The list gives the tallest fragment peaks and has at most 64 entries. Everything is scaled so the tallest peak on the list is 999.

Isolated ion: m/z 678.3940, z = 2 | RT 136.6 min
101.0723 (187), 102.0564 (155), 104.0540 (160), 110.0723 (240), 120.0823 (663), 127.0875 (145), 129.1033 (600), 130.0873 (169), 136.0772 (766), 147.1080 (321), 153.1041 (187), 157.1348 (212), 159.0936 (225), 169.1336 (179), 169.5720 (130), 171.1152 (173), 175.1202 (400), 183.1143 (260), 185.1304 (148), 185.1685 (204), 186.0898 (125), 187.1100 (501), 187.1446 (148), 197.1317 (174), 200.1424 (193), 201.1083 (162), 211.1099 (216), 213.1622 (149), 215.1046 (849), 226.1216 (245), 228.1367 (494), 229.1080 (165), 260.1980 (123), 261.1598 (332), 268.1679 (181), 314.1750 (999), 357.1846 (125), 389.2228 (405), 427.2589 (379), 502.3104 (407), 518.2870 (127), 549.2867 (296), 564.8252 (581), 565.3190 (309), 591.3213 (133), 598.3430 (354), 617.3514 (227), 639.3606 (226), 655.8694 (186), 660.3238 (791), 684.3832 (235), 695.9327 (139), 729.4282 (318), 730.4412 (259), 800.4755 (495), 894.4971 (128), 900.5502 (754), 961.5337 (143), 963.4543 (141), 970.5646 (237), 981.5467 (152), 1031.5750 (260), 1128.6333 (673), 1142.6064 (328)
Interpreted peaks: y2 = 260.1980 | y4 = 518.2870 | y5 = 617.3514 | y6 = 730.4412 | y8 = 900.5502 | y9 = 1031.5750 | y10 = 1128.6333 | y10(2+) = 564.8252 | b2 = 228.1367 | y1-H2O = 129.1033 | y1-NH3 = 130.0873 | b2-NH3 = 211.1099 | a2 = 200.1424 | immonium E = 102.0564 | immonium M = 104.0540
Putative peptide: INPMGLLVEELK
Reliability: 99%
Modifications: none
Formula: C61H106N14O18S
Calculated mass: 1354.7530 Da
Mass error: +15.1 ppm
Bond coverage: 7 of 11
Protein: Large ribosomal subunit protein mL44 (MRPL44, Q9H9J2)
Position in protein: 235-246
Taxon: Homo sapiens
Precursor neutral mass: 1354.773 Da
Termini: one end was not made by the enzyme
Residues the ladder does not order: I1-N2, G5-L6, L11-K12

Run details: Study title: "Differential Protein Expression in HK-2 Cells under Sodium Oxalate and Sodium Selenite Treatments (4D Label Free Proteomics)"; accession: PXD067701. The sample was sourced from Homo sapiens. Sample details: strain: HK-2; material: cells; treatment: sodium oxalate. Protease used: trypsin. Instrument = Q Exactive; fragmentation = HCD.